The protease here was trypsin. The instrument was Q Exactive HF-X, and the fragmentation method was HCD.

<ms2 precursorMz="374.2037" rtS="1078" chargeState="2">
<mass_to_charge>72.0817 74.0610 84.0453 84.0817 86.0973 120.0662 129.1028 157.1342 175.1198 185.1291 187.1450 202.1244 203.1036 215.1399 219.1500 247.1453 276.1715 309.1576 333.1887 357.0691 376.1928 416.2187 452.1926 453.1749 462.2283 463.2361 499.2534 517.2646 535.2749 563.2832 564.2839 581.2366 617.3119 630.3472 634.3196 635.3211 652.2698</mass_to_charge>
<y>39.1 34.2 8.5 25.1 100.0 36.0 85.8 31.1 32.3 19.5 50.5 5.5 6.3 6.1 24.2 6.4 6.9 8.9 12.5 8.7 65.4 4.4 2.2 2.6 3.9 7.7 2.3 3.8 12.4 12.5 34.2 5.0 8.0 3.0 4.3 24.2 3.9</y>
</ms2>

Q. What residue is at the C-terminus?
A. Arginine (R)

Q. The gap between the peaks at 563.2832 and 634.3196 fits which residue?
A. Subtraction gives 71.0364, which matches the residue mass of alanine (A) (71.0371).

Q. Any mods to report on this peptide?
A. No reportable modification.

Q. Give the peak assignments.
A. y1+ +R 175.1198, y3+ +AS 333.1887, y4+ +E 462.2283, y5+ +T 563.2832, y6+ +A 634.3196, b2+ +IA 185.1291, a2+ 157.1342, imm. T 74.0610, imm. E-H2O 84.0453, imm. L/I 86.0973

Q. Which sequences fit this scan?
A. IATEASR
Match confidence: 99%